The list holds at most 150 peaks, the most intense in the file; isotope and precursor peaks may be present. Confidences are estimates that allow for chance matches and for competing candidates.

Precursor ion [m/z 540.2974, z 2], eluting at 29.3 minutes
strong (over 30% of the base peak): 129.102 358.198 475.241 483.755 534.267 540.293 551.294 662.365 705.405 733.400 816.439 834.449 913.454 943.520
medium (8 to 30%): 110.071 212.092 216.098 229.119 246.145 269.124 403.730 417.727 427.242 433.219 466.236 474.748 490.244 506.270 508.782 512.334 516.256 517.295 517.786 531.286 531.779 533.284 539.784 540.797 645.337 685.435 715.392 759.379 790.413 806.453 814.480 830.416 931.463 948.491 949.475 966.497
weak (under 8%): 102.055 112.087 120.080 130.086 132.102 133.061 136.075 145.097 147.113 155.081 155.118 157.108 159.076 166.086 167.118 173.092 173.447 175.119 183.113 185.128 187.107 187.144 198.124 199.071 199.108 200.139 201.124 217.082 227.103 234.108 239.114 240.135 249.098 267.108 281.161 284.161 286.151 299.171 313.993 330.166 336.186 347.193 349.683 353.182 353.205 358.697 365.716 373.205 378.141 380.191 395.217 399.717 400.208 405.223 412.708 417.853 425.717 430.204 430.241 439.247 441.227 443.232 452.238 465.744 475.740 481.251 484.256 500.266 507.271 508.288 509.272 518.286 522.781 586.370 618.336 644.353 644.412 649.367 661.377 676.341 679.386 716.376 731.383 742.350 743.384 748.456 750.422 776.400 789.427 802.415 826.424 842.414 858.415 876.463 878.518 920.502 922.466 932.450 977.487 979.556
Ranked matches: {"REFTKATNI": "high"}
Monoisotopic mass: 1078.5771 Da
Precursor mass error: +2.9 ppm
Matched intensity: 49%
Protein's organism: Homo sapiens
Measured neutral mass: 1078.580 Da
Order not shown by the fragments: R1-E2
Fragment matches: 102.055: immonium E; 112.087: immonium R-NH3; 120.080: immonium F; 132.102: y1; 145.097: int. AT-CO; 155.081: int. AT-H2O; 173.092: int. AT; 200.139: int. KA; 216.098: int. TN; 229.119: y2-NH3; 246.145: y2; 269.124: b2-NH3; 286.151: b2; 330.166: y3-NH3; 347.193: y3; 358.198: b6-H2O++; 358.697: b6-H2O++ isotope; 405.223: a3; 417.727: b7++; 433.219: b3; 465.744: b8-H2O++; 466.236: b8-NH3++; 474.748: b8++; 506.270: a4; 507.271: a4 isotope; 516.256: b4-H2O; 531.286: precursor-H2O++; 531.779: precursor-NH3++; 534.267: b4; 540.293: precursor++; 540.797: precursor++ isotope; 644.353: b5-H2O; 645.337: b5-NH3; 662.365: b5; 705.405: a6; 715.392: b6-H2O; 716.376: b6-NH3; 733.400: b6; 806.453: a7; 816.439: b7-H2O; 834.449: b7; 931.463: b8-NH3; 948.491: b8

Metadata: The sample was sourced from Homo sapiens. The peptides were not produced by a protease digestion step. Spectra from Orbitrap Fusion.